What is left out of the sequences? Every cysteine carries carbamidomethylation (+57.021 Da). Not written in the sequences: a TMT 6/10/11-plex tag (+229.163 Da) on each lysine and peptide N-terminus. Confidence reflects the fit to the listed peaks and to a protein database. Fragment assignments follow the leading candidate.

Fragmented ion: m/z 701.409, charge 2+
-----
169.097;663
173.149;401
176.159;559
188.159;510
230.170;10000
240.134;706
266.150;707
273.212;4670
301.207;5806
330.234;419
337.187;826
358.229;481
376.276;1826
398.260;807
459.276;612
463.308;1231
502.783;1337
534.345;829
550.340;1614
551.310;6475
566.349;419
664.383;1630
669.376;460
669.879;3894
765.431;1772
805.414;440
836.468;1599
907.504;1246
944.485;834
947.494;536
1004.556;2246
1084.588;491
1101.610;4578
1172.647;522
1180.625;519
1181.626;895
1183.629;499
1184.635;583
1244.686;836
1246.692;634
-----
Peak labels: y1 = 376.276 | y2 = 463.308 | y3 = 550.340 | y4 = 664.383 | y5 = 765.431 | y6 = 836.468 | y7 = 907.504 | y8 = 1004.556 | y8^2+ = 502.783 | y9 = 1101.610 | y9^2+ = 551.310 | b1 = 301.207 | b2 = 398.260 | b4 = 566.349 | y9-NH3 = 1084.588 | a1 = 273.212 | internal-PA = 169.097 | internal-PAA = 240.134 | internal-PPA = 266.150 | internal-PPAA = 337.187 | whole tag = 230.170
Candidate peptides:
  APPAATNSSK, high, 99%
Calculated mass: 1400.8029 Da
Intensity explained: 78%
Backbone bonds with an ion: 9 of 9
Neutral mass: 1400.803 Da

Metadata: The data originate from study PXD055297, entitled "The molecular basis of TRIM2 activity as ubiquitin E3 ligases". Species in the dataset: Homo sapiens and Mus musculus. Sample details: method: TMT isobaric labelling, high pH reversed-phase fractionation, nanoLC-MS/MS DDA; fraction: fraction 11. The digesting enzyme was trypsin. Fragmentation mode: HCD.